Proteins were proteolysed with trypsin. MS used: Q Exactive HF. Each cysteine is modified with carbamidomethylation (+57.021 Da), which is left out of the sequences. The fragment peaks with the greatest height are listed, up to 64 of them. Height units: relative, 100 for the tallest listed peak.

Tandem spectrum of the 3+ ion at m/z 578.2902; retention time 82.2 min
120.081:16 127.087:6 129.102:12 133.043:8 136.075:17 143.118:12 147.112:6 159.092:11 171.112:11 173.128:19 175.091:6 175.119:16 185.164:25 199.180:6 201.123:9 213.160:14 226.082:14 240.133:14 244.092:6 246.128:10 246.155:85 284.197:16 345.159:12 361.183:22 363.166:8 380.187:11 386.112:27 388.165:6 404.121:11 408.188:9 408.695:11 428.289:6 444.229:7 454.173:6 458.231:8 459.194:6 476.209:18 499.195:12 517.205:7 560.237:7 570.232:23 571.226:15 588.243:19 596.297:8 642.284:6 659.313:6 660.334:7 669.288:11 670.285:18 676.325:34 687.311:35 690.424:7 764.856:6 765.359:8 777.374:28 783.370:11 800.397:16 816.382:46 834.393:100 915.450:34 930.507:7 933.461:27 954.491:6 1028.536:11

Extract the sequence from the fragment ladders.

With a charge of 3+, the precursor at m/z 578.2902 amounts to 1731.849 Da as a neutral molecule.

y series, C-terminal residue first, counted from water plus a proton (19.018):
y1 175.119: +156.101 = R
y2 246.155: +71.036 = A
y3 361.183: +115.028 = D
y4 476.209: +115.026 = D
y6 676.325: +200.116 = a gap that could be L/I + S, or T + V
y7 777.374: +101.049 = T
y8 834.393: +57.019 = G
y9 933.461: +99.068 = V
From: last y ion; to: whole peptide (MH+); difference: 799.40 = a gap (residues unknown)

b fragments, read from the N-terminus, starting with one proton (1.007):
b2 244.092: +243.085 = a gap that could be D + Q, or E + N, or G + W
b3 404.121: +160.029 = C(+57.02)
b4 517.205: +113.084 = L/I
b5 588.243: +71.038 = A
b6 687.311: +99.068 = V
b7 800.397: +113.086 = L/I

These steps get as far as [243.085 Da]CLAVLVGT[200.116 Da]DDAR, leaving the gaps open. I and L are not distinguished.

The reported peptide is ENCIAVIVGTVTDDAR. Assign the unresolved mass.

243.085: EN, 243.086 by calculation
200.116: VT, 200.116 by calculation
Peptide mass: 1731.846 Da (calculated).

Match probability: 0.99
Interpreted peaks:
834.393  y8
246.155  y2
816.382  y8-H2O
687.311  b6
676.325  y6
915.450  y9-H2O
777.374  y7
933.461  y9
386.112  b3-H2O
185.164  int(VI-CO)
570.232  b5-H2O
361.183  y3
173.128  int(TV-CO)
588.243  b5
476.209  y4
670.285  b6-NH3
284.197  int(IAV)
800.397  b7
175.119  y1
226.082  b2-H2O
213.160  int(VI)
499.195  b4-H2O
143.118  int(AV-CO)
345.159  int(CIA)
171.112  int(AV)
1028.536  y10-H2O
380.187  y7-H2O²⁺
783.370  b7-NH3
408.695  y8-H2O²⁺
404.121  b3
201.123  int(TV)
133.043  imm C(cam)
458.231  y9-H2O²⁺
444.229  int(CIAV)
517.205  b4
244.092  b2
659.313  a6
388.165  int(NCI)